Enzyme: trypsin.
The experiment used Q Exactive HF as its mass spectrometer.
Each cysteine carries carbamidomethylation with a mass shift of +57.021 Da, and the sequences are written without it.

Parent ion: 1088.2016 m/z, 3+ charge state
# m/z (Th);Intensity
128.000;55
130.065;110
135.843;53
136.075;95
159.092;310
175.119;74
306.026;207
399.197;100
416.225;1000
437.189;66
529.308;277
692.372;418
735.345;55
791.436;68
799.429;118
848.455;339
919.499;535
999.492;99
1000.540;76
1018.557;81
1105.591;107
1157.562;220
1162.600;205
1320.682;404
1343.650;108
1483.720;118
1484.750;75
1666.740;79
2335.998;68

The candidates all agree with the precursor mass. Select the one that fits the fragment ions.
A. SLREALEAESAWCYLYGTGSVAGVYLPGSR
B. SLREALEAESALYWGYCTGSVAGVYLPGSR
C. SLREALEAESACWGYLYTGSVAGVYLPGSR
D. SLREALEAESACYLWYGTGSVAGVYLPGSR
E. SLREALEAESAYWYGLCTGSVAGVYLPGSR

SLREALEAESAWCYLYGTGSVAGVYLPGSR, labeled A.

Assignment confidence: 99%
Fragment matches: 175.12 y_1+, 416.23 y_4+, 529.31 y_5+, 692.37 y_6+, 791.44 y_7+, 848.46 y_8+, 919.50 y_9+, 1018.56 y_10+, 1105.59 y_11+, 1162.60 y_12+, 1320.68 y_14+, 1483.72 y_15+, 799.43 b_7+, 999.49 b_9+, 1157.56 b_11+, 1343.65 b_12+, 1666.74 b_14+, 399.20 y_4-NH3+, 1000.54 y_10-H2O+, 136.08 Y immonium, 159.09 W immonium